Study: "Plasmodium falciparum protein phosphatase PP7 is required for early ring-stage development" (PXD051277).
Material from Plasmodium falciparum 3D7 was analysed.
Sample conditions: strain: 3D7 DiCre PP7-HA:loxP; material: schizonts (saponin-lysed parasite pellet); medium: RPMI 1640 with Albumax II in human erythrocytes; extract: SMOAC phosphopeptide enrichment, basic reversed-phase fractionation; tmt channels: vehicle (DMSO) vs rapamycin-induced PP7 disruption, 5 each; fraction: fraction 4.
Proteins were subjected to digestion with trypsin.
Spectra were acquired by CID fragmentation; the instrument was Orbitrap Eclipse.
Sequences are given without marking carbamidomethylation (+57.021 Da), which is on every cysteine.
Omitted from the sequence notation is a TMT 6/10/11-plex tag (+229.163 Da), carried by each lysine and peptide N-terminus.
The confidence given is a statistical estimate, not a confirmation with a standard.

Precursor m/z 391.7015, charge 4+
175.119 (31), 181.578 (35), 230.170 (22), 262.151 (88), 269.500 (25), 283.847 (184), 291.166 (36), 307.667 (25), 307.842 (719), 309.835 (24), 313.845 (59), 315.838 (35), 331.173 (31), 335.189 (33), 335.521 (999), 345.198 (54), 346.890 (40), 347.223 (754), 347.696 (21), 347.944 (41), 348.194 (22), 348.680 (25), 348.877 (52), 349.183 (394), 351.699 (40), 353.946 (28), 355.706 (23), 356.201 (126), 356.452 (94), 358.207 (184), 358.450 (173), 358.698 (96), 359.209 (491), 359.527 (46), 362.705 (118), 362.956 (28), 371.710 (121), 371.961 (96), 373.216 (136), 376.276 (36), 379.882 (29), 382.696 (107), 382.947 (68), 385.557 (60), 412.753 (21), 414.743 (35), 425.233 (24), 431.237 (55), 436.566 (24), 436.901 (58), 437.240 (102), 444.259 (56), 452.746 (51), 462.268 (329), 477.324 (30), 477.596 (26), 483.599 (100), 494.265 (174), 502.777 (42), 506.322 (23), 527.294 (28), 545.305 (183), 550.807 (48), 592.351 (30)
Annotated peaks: {"y_1": 175.12, "y_2": 262.15, "y_3": 349.18, "y_4": 462.27, "b_4+++": 269.50, "b_5+++": 307.84, "y_3-H2O": 331.17, "y_4-H2O": 444.26, "y_5-H3PO4": 545.31, "b_5-NH3++": 452.75, "b_6-H3PO4++": 502.78, "whole tag": 230.17}
Proposed sequence: YTRRDT(ph)LSSR
Certainty: 80%
Runners-up: YT(ph)RRDTLSSR (confidence 20%)
The site of the modification is ambiguous.
Species: Plasmodium falciparum; Measured neutral mass: 1562.777 Da